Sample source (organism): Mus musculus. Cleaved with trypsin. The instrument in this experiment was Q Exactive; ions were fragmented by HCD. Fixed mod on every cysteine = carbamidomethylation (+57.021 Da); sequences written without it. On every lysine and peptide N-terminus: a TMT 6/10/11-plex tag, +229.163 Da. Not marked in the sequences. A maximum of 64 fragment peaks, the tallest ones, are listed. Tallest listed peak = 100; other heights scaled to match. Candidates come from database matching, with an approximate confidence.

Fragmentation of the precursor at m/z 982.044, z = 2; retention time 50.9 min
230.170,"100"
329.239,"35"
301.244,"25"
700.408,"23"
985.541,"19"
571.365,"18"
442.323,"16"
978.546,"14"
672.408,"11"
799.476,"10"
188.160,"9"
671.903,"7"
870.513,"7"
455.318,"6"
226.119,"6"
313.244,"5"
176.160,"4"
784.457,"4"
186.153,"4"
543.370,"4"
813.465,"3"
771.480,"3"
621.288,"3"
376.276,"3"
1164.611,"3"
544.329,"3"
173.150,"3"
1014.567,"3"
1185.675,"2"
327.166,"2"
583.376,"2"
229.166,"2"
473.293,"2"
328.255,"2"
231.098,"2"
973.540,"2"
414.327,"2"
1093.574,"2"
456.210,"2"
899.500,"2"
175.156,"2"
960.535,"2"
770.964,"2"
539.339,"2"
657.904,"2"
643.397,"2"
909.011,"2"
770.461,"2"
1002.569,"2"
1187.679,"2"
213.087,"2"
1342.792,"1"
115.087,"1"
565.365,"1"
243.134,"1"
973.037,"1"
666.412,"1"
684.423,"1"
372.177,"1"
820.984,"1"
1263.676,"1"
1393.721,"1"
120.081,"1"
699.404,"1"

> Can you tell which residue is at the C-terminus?
Phenylalanine (F).

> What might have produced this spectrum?
#1 VLEEVADKPQTEF [secure]

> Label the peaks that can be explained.
y5 = 621.288; y6 = 978.546; y7 = 1093.574; y8 = 1164.611; y9 = 1263.676; b1 = 329.239; b2 = 442.323; b3 = 571.365; b4 = 700.408; b5 = 799.476; b6 = 870.513; b7 = 985.541; b8 = 1342.792; b8(2+) = 671.903; b10(2+) = 784.457; b12(2+) = 899.500; y6-18 = 960.535; a1 = 301.244; a2 = 414.327; a3 = 543.370; a5 = 771.480; precursor-18(2+) = 973.037; int. TE-18 = 213.087; int. PQ = 226.119; int. TE = 231.098; int. LE = 243.134; int. PQT = 327.166; int. LEE = 372.177; int. KP = 455.318; int. PQTE = 456.210; int. DK = 473.293; int. ADK = 544.329; int. KPQ = 583.376; int. VADK = 643.397; int. KPQT = 684.423; F immonium = 120.081; cleaved tag = 230.170; b8(2+) M+1 = 672.408; precursor-18(2+) M+1 = 973.540

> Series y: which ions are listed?
y5, y6, y7, y8 and y9.

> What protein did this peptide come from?
Tripartite motif-containing protein 72 (Trim72, Q1XH17), residues 225 to 237.